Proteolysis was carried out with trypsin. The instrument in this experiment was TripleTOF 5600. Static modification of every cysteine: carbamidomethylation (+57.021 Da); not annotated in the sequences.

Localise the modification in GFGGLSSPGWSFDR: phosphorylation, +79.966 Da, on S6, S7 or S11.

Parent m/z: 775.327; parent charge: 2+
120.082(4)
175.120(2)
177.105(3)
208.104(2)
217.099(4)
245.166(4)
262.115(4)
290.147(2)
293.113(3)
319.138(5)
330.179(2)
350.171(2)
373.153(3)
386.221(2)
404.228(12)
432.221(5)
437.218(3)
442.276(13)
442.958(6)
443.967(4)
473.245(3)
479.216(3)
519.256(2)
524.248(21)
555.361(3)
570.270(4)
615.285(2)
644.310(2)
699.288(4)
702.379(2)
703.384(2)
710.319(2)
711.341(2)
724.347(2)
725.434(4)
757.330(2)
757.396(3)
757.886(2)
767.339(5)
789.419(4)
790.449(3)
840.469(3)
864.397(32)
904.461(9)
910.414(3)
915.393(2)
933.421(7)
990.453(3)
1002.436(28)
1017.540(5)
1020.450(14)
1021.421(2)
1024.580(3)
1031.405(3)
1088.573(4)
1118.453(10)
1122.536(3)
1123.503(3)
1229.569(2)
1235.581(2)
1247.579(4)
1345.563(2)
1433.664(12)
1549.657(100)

b6 at 519.256 and y8 at 1031.405 will fit S7 but will not fit S6. y4 at 524.248, y6 at 767.339 and y7 at 864.397 can be explained by S7 but not by S11. Position of the modification: S7. Written out: GFGGLSS(ph)PGWSFDR.

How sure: firm, 99%
Fragment ions: 120.082 [immonium F]; 175.120 [y1]; 177.105 [a2]; 262.115 [b3]; 290.147 [y2]; 319.138 [b4]; 404.228 [a5]; 432.221 [b5]; 437.218 [y3]; 519.256 [b6]; 524.248 [y4]; 710.319 [y5]; 767.339 [y6]; 864.397 [y7]; 933.421 [y8-H3PO4]; 1020.450 [y9-H3PO4]; 1031.405 [y8]; 1247.579 [y12-H3PO4]; 1345.563 [y12]; 1549.657 [prec]
Likely also present: SVYEPM(ox)QTGLIAIDSM(ox)IPIGR (3+, m/z 775.06): 350.171 [b3]; 442.276 [y4]; 479.216 [b4]; 555.361 [y5]; 904.461 [y8]; 1017.540 [y9]; 1088.573 [y10]